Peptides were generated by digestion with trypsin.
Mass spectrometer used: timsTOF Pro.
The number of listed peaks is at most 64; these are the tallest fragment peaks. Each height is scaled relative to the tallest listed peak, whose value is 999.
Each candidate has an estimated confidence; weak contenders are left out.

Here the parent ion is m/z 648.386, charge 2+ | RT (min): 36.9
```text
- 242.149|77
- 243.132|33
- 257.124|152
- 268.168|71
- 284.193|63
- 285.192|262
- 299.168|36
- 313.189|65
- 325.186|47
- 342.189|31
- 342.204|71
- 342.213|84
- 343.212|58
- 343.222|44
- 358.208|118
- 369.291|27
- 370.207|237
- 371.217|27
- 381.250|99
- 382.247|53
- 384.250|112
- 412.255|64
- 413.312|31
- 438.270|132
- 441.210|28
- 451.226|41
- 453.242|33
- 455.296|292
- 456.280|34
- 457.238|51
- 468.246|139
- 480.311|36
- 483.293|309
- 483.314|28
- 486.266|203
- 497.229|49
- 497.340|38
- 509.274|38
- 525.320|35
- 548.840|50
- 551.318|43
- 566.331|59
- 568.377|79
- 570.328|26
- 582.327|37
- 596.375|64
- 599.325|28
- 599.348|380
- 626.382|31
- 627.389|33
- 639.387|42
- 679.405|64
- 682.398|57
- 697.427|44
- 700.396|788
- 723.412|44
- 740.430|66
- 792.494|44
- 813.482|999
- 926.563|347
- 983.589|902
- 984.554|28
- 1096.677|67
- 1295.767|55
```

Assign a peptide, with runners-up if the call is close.
AGAIGLITIQNPK (99%)

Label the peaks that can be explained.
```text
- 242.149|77 internal IQ
- 243.132|33 ?
- 257.124|152 ?
- 268.168|71 ?
- 284.193|63 ?
- 285.192|262 a4
- 299.168|36 ?
- 313.189|65 b4
- 325.186|47 ?
- 342.189|31 y6-NH3 2+
- 342.204|71 ?
- 342.213|84 a5
- 343.212|58 ?
- 343.222|44 ?
- 358.208|118 y3
- 369.291|27 ?
- 370.207|237 b5
- 371.217|27 ?
- 381.250|99 ?
- 382.247|53 ?
- 384.250|112 ?
- 412.255|64 ?
- 413.312|31 ?
- 438.270|132 ?
- 441.210|28 ?
- 451.226|41 ?
- 453.242|33 ?
- 455.296|292 a6
- 456.280|34 internal ITIQ
- 457.238|51 internal TIQN
- 468.246|139 ?
- 480.311|36 ?
- 483.293|309 b6
- 483.314|28 ?
- 486.266|203 y4
- 497.229|49 ?
- 497.340|38 ?
- 509.274|38 ?
- 525.320|35 ?
- 548.840|50 y10 2+
- 551.318|43 ?
- 566.331|59 ?
- 568.377|79 a7
- 570.328|26 ?
- 582.327|37 y5-NH3
- 596.375|64 b7
- 599.325|28 ?
- 599.348|380 y5
- 626.382|31 ?
- 627.389|33 ?
- 639.387|42 parent-H2O 2+
- 679.405|64 b8-H2O
- 682.398|57 y6-H2O
- 697.427|44 b8
- 700.396|788 y6
- 723.412|44 ?
- 740.430|66 ?
- 792.494|44 b9-H2O
- 813.482|999 y7
- 926.563|347 y8
- 983.589|902 y9
- 984.554|28 ?
- 1096.677|67 y10
- 1295.767|55 parent
```

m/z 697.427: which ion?
m/z 697.427: b8, the first 8 residues (AGAIGLIT), charge 1+.

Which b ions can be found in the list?
b4, b5, b6, b7 and b8.

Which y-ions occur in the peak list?
y3, y4, y5, y6, y7, y8, y9 and y10.

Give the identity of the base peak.
m/z 813.482 is identified as y7, representing the last 7 residues (ITIQNPK), charge 1+.